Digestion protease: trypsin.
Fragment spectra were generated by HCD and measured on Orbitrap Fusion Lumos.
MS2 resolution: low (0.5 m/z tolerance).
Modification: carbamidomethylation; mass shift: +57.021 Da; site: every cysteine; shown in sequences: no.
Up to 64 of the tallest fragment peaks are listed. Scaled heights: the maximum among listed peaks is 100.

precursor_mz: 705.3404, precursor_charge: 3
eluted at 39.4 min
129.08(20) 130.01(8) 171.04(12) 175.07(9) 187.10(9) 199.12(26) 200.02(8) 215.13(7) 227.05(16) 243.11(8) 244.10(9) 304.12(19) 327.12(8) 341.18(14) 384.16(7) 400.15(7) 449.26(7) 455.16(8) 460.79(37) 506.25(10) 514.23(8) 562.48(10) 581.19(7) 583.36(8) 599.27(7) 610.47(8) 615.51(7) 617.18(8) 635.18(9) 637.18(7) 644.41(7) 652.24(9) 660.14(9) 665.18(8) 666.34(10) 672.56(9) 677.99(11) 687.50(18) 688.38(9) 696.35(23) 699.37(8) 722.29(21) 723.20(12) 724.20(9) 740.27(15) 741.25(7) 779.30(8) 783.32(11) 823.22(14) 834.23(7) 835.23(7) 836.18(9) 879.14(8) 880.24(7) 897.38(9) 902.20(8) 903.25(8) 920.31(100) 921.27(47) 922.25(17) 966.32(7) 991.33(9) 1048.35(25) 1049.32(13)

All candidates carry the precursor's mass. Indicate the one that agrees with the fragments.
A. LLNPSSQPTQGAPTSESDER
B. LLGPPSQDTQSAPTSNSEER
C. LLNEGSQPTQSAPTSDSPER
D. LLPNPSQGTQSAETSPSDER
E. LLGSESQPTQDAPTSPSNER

The answer is LLNPSSQPTQGAPTSESDER, option A. Matched ions (b and y): 14 for A, 3 for B, 5 for C, 7 for D and 4 for E.

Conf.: 0.99
Labelled peaks: y1+ = 175.07; y2+ = 304.12; y4+ = 506.25; y5+ = 635.18; y7+ = 823.22; y8+ = 920.31; y8++ = 460.79; y9+ = 991.33; y10+ = 1048.35; b2+ = 227.05; b3+ = 341.18; b7+ = 740.27; b11++ = 562.48; y5-H2O+ = 617.18; y8-NH3+ = 903.25; b13-H2O++ = 637.18; a2+ = 199.12; y6+ or b7-H2O+ = 722.29; p-H2O+++ = 699.37; b7+ isotope = 741.25; y8+ isotope = 921.27; y10+ isotope = 1049.32